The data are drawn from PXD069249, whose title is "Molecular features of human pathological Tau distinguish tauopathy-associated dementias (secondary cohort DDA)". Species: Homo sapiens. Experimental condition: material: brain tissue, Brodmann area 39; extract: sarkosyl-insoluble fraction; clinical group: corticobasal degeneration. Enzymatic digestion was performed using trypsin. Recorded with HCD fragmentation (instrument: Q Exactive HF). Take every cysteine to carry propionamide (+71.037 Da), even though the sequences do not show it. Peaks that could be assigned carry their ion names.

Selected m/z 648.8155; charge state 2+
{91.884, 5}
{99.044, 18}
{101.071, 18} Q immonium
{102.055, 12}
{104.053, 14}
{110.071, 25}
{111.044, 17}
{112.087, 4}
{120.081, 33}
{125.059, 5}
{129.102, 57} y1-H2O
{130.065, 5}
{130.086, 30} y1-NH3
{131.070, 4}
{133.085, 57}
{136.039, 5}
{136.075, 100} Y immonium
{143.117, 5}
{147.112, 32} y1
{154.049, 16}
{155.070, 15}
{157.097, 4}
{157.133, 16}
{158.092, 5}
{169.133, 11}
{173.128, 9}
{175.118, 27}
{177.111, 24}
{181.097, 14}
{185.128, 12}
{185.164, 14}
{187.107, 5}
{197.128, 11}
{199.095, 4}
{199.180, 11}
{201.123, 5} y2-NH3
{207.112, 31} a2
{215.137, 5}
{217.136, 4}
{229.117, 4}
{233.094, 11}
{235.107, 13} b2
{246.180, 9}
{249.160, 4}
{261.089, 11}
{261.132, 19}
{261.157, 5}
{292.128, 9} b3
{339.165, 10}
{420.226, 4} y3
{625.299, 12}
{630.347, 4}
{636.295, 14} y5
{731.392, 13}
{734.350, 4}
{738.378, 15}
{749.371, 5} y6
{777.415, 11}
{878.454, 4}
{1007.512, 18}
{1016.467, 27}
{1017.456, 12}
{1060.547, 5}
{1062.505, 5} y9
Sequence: AYGQQLTDW(ox)AK [75%]
Precursor neutral mass: 1295.616 Da